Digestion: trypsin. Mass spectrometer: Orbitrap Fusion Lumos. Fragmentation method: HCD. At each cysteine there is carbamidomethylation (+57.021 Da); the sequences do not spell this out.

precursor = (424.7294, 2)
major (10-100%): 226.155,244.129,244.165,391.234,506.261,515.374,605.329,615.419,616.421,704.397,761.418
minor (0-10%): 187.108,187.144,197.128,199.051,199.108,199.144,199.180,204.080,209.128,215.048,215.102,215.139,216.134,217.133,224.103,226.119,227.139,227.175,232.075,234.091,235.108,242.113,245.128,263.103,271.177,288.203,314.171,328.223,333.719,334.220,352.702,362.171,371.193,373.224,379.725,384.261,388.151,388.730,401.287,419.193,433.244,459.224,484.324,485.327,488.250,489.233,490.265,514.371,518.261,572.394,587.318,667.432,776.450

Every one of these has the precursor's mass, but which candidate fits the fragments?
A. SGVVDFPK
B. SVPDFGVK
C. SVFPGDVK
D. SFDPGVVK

A

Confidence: 99%
Ion assignments: int. VD-CO (187.108); int. VV (199.144); int. VD (215.102); a(3) (216.134); int. FP-CO (217.133); b(3)-H2O (226.119); y(2)-H2O (226.155); y(2)-NH3 (227.139); int. DF-CO (235.108); b(3) (244.129); y(2) (244.165); int. FP (245.128); int. DF (263.103); int. VVD (314.171); y(6)^2 (352.702); int. VDF (362.171); int. GVVD (371.193); y(3)-H2O (373.224); y(3) (391.234); int. VDFP (459.224); y(4)-H2O (488.250); y(4)-NH3 (489.233); y(4) (506.261); y(5)-H2O (587.318); y(5) (605.329); y(6) (704.397); y(7) (761.418)